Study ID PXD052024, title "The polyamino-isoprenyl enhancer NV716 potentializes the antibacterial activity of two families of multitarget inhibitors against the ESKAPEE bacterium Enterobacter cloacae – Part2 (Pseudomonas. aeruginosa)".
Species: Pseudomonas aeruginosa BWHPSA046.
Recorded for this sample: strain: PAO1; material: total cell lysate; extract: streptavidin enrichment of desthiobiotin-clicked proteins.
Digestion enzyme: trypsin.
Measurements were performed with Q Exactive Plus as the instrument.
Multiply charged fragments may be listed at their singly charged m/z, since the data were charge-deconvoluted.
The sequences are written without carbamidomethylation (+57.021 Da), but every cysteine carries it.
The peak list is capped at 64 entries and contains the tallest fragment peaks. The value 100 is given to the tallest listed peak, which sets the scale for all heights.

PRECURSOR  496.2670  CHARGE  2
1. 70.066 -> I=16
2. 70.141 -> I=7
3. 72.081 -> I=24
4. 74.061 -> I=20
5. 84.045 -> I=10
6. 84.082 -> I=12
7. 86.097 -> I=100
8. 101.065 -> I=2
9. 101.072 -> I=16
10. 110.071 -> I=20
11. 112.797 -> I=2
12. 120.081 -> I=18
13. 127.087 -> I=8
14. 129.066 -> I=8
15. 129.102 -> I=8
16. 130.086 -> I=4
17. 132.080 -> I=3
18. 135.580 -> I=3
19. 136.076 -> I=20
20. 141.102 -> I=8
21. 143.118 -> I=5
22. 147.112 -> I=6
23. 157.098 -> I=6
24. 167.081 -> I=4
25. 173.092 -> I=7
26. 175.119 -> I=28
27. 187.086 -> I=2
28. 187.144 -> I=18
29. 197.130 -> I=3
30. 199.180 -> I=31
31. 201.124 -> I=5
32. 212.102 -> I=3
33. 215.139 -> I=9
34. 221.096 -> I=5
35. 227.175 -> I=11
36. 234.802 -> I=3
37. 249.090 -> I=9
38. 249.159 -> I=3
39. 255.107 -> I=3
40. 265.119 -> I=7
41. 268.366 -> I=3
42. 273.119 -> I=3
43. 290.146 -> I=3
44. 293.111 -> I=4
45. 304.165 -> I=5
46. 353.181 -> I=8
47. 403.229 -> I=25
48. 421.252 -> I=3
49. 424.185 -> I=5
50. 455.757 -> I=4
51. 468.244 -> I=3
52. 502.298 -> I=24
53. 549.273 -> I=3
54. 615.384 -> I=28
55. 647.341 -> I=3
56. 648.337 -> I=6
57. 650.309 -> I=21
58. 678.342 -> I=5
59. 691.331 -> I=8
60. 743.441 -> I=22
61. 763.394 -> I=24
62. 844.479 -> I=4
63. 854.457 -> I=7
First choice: M[+15.9949]TQLVLDR, 99%
Modifications: oxidation on M1; Formula: C41H74N12O14S; Monoisotopic mass: 990.5168 Da; Mass error: +2.7 ppm; Explained intensity: 46%; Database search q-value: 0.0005; Protein: Phosphoribosylformylglycinamidine synthase (purL, Q9HXN2); Location: 133-140; Observed mass: 990.519 Da; Order not fixed by the main ion series: M1-T2
Ions assigned:
86.10  Imm-L/I
175.12  y1
615.38  y5
403.23  y3
502.30  y4
72.08  Imm-V
743.44  y6
74.06  Imm-T
101.07  Imm-Q
84.05  Imm-Q-NH3
249.09  b2
221.10  a2
290.15  y2
273.12  y2-NH3